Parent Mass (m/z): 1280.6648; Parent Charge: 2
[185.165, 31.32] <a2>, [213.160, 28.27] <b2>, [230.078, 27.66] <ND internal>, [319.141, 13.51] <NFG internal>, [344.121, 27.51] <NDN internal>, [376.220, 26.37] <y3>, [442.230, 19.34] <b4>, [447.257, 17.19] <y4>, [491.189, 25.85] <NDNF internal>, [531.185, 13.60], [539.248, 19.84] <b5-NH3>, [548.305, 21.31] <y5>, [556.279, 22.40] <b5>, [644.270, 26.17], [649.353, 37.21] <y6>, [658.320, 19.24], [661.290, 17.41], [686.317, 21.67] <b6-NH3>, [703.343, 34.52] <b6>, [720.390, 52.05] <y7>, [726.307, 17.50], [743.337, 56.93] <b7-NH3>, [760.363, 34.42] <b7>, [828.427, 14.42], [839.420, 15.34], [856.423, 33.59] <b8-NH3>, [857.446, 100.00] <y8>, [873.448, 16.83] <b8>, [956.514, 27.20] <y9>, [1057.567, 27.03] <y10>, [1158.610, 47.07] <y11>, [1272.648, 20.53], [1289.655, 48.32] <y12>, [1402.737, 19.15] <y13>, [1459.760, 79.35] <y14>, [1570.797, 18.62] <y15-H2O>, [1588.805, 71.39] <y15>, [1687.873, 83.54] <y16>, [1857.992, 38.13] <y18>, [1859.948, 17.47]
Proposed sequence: VINDNFGIVEGLMTTVHATTATQK
How sure: near certain, 99%
Alternatives: none
PTMs: none; Monoisotopic mass: 2559.3003 Da; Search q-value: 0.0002; Precursor neutral mass: 2559.315 Da; Order not fixed by the main ion series: V1-I2, N3-D4, T22-K24

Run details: The proteins underwent trypsin digestion. Spectra were acquired on Q Exactive.